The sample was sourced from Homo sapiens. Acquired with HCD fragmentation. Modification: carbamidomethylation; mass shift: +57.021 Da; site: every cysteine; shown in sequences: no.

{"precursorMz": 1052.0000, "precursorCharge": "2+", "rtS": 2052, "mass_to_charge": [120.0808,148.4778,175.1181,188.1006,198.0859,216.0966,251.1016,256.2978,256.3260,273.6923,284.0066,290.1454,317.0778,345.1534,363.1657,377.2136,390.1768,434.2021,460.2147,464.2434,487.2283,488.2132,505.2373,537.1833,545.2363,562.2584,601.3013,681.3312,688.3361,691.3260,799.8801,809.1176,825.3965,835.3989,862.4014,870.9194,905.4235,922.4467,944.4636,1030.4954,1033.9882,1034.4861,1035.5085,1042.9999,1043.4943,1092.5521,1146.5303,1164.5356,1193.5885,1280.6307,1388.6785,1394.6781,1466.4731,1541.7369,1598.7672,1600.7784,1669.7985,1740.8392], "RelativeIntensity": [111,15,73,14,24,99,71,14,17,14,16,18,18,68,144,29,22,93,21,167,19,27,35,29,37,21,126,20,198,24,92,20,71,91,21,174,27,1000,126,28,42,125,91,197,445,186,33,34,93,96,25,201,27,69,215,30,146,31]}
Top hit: NTFAAGFNSTGLPHSHSTTR
Est. probability: 99%
Runners-up: n/a
Mods: none
Calculated monoisotopic mass: 2101.9930 Da
Precursor error: -3.6 ppm
Matched intensity: 87%
From protein: Neuroligin-3 (NLGN3, Q9NZ94)
Position in protein: 828-847
Order not fixed by the main ion series: N1-T2, G11-L12
Interpreted peaks: {"120.0808": "imm. F", "175.1181": "y1", "188.1006": "a2", "198.0859": "b2-H2O", "216.0966": "b2", "345.1534": "b3-H2O", "363.1657": "b3", "377.2136": "y3", "390.1768": "AGFN internal", "434.2021": "b4", "464.2434": "y4", "487.2283": "b5-H2O", "488.2132": "b5-NH3", "505.2373": "b5", "545.2363": "b6-NH3", "562.2584": "b6", "601.3013": "y5", "688.3361": "y6", "691.3260": "b7-H2O", "799.8801": "y15++", "825.3965": "y7", "835.3989": "y16++", "862.4014": "y17-NH3++", "870.9194": "y17++", "905.4235": "y8-NH3", "922.4467": "y8", "944.4636": "y18++", "1042.9999": "p-H2O++", "1043.4943": "p-NH3++", "1092.5521": "y10", "1164.5356": "b12-NH3", "1193.5885": "y11", "1280.6307": "y12", "1394.6781": "y13", "1541.7369": "y14", "1598.7672": "y15", "1669.7985": "y16", "1740.8392": "y17"}